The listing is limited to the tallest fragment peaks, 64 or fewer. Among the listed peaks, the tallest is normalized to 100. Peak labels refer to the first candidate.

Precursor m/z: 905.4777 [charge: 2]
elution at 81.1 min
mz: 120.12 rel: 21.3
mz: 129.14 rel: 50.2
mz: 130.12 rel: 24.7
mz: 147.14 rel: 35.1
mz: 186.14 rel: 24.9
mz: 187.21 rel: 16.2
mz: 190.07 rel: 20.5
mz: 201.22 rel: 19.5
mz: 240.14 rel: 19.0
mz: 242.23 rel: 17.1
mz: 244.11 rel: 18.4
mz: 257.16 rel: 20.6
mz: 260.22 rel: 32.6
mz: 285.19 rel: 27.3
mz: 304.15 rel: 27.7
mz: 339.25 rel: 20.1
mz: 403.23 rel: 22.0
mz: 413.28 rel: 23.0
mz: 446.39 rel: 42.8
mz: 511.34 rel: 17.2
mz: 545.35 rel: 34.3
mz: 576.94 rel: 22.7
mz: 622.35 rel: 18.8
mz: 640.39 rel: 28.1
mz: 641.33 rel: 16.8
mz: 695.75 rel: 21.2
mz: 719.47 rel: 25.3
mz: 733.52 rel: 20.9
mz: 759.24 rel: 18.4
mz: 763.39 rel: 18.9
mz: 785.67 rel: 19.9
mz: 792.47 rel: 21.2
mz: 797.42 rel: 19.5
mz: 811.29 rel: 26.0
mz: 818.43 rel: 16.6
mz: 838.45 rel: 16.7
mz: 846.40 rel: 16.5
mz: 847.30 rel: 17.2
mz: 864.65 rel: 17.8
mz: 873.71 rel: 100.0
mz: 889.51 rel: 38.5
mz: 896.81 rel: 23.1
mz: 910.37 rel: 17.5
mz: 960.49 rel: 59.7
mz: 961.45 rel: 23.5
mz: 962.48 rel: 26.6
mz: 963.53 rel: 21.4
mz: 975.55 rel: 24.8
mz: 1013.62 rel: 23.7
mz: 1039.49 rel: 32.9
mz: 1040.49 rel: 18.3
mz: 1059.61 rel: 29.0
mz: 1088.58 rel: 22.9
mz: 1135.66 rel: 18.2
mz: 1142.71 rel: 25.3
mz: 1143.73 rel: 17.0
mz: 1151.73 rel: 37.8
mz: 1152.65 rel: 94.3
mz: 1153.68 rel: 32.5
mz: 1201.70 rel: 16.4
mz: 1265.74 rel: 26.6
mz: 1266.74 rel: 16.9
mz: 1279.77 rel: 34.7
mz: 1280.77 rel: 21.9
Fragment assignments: y1 +K (147.14), y2 +L (260.22), y4 +GE (446.39), y5 +V (545.35), y9 (1013.62), y10 +E (1142.71), y11 +H (1279.77), b1 +(ac)-M(ox) (190.07), b2 +N (304.15), b3 +V (403.23), b6 +QHE (797.42), b7 +I (910.37), b8 +E (1039.49), b9 +L (1152.65), b9^2 (576.94), b10 +L (1265.74), y1-18 (129.14), y2-18 (242.23), b8 13C (1040.49), y10 13C (1143.73), b9 13C (1153.68), b10 13C (1266.74), y11 13C (1280.77)
Rank 1: (ac)-M(ox)NVQHEIELLVGELK, 0.99
Modified residues: acetylation on the N-terminus and oxidation on M1 | Formula: C79H132N20O26S | Matched intensity: 40% | Protein match: Costars domain-containing protein (A0A913WY05) | Position in protein: 1-15 | Species: Exaiptasia diaphana

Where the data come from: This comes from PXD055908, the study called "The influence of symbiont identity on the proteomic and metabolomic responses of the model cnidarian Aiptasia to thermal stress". Species sampled: Exaiptasia diaphana. The sample: material: host tissue fraction (symbionts removed). Protease used: trypsin. Fragmentation by HCD; spectra measured on Orbitrap Fusion Lumos. Fragment tolerance: 0.5 m/z.